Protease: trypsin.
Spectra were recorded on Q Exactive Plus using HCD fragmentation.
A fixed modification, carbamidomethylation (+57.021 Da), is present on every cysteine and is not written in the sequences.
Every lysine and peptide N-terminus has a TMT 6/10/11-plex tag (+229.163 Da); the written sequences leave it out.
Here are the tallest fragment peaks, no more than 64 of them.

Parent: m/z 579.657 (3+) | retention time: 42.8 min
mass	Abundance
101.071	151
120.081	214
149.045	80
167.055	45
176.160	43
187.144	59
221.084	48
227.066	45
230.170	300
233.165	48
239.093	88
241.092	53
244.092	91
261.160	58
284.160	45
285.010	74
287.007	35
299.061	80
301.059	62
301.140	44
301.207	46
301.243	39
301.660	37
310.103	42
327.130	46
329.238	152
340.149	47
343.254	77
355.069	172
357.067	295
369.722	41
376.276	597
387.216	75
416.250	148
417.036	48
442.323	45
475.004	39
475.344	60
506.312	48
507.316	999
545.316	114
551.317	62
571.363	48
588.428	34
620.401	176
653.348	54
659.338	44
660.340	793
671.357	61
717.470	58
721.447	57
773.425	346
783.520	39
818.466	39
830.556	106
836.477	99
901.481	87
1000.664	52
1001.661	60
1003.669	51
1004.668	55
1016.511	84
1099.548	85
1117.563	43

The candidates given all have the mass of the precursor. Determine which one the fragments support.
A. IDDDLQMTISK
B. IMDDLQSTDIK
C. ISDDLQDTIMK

The answer is C. In terms of matched b and y ions, the counts are 2 for A, 2 for B and 12 for C.

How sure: 99%
Fragment assignments:
ion	m/z
y2+	507.32
b4+	660.34
y1+	376.28
b5+	773.43
tag ion	230.17
y3+	620.40
imm. Q	101.07
b3+	545.32
y5+	836.48
int. QD	244.09
b6+	901.48
b8-H2O+	1099.55
b7+	1016.51
b1+	343.25
y4+	721.45
b8+	1117.56
y5-H2O+	818.47